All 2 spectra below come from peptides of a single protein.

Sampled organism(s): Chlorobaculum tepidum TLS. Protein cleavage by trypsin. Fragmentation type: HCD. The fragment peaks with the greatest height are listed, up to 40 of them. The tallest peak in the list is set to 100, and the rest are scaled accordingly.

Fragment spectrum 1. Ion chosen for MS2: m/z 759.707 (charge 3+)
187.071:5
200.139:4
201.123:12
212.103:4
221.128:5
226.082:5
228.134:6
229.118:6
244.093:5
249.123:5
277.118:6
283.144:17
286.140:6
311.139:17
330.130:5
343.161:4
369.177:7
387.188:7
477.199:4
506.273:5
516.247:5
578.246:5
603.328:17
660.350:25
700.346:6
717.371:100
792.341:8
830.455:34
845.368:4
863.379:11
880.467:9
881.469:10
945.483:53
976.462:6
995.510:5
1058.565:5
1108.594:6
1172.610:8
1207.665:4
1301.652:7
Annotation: 506.273 y4 | 603.328 y5 | 660.350 y6 | 717.371 y7 | 830.455 y8 | 945.483 y9 | 1058.565 y10 | 1172.610 y11 | 1301.652 y12 | 187.071 b2 | 286.140 b3 | 387.188 b4 | 792.341 b7 | 863.379 b8 | 976.462 b9 | 700.346 y7-NH3 | 369.177 b4-H2O | 516.247 b5-H2O | 845.368 b8-H2O | 200.139 NI-CO internal | 201.123 VT internal | 212.103 GGP internal | 221.128 TF-CO internal | 226.082 EN-H2O internal | 228.134 NI internal | 229.118 ID internal | 244.093 EN internal | 249.123 TF internal | 277.118 FE internal | 330.130 EEA internal | 343.161 NID internal | 477.199 FEEA internal
Ranked matches:
- ADVTFEEAIENIDIGGPSMLR | 99%

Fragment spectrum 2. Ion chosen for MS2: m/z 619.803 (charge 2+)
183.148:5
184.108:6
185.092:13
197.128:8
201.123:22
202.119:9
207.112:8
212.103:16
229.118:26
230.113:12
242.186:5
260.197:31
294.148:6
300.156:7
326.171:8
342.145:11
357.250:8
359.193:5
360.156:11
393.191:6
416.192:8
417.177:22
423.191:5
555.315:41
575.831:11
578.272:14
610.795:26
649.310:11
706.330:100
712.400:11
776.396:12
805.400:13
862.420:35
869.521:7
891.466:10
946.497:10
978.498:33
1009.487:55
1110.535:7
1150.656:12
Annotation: 393.191 y3 | 578.272 y5 | 649.310 y6 | 706.330 y7 | 805.400 y8 | 862.420 y9 | 1009.487 y10 | 1110.535 y11 | 230.113 b2 | 212.103 b2-H2O | 360.156 b3-NH3 | 416.192 b4-H2O | 417.177 b4-NH3 | 202.119 a2 | 610.795 p-H2O^2+
Ranked matches:
- QTFGVGAGQMSR | 99%

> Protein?
Bifunctional purine biosynthesis protein PurH (purH, Q8KFK6).

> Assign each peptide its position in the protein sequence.
ADVTFEEAIENIDIGGPSMLR (116-136), QTFGVGAGQMSR (433-444).

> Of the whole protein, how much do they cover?
Covered: 33 of 523 residues = 6%.